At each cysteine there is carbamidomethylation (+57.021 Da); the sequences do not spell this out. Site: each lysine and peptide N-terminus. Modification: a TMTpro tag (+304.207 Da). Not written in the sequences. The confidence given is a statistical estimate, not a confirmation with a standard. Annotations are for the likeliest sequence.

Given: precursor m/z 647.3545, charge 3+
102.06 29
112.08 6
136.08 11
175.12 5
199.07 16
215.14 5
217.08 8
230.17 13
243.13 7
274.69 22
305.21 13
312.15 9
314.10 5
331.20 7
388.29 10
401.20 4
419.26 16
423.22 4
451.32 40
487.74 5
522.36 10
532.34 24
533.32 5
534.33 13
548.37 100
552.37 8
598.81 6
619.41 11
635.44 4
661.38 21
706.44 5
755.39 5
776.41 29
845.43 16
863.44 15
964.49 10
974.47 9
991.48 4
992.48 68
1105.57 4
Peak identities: 102.06 = imm(E), 199.07 = int SE-H2O, 215.14 = int IE-CO, 217.08 = int SE, 243.13 = int IE, 274.69 = y2 2+, 305.21 = whole tag, 401.20 = int IESA, 419.26 = b1, 451.32 = y1, 532.34 = b2, 548.37 = y2, 619.41 = y3, 661.38 = b3, 706.44 = y4, 776.41 = b4, 845.43 = b5-H2O, 863.44 = b5, 964.49 = a6, 974.47 = b6-H2O, 992.48 = b6, 1105.57 = b7
Top candidate: NIEDSEIESAPK [confident, 99%]
Modifications: only the fixed ones
Molecular formula: C71[13C]14H140N16[15N]4O30
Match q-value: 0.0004
Order not shown by the fragments: none

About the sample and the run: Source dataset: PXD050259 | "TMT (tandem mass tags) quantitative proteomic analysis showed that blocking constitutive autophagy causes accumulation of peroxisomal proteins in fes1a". The sample under study is from Arabidopsis thaliana. The sample: material: seedlings; medium: MS solid medium. Proteins were subjected to digestion with trypsin. The instrument in this experiment was Q Exactive HF; ions were fragmented by HCD.